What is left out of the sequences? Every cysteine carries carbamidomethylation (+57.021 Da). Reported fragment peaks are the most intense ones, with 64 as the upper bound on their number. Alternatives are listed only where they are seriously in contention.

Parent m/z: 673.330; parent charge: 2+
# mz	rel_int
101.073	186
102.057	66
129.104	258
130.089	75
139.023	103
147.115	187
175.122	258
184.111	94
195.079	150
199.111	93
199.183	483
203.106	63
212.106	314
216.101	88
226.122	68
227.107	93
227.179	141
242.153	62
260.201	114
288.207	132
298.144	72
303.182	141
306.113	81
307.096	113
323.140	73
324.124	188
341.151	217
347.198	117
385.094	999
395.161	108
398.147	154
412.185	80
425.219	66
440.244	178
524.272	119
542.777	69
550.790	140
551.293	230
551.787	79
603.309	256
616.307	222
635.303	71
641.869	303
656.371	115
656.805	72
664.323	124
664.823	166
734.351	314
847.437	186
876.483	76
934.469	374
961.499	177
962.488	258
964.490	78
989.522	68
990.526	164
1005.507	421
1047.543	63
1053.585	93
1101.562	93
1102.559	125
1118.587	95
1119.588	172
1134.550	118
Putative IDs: {"NPEASLMYHQR": 0.99}
Modifications: none | Chemical formula: C57H88N18O18S | Share of listed intensity explained: 41% | Backbone bonds with an ion: 10 of 10 | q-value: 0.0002
Marked peaks:
ion	m/z
y_1	175.122
y_2	303.182
y_3	440.244
y_4	603.309
y_5	734.351
y_6	847.437
y_7	934.469
y_8	1005.507
y_9	1134.550
y_10^2+	616.307
b_2	212.106
b_3	341.151
b_4	412.185
b_2-NH3	195.079
b_3-H2O	323.140
b_3-NH3	324.124
b_4-NH3	395.161
a_2	184.111
precursor-H2O^2+	664.323
precursor-NH3^2+	664.823
internal PEA	298.144
immonium Q	101.073
immonium E	102.057

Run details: Experimental condition: material: bacterial cells; medium: meat simulation medium; time: exponential growth phase. Digested with trypsin. Recorded with HCD fragmentation (instrument: Q Exactive HF-X).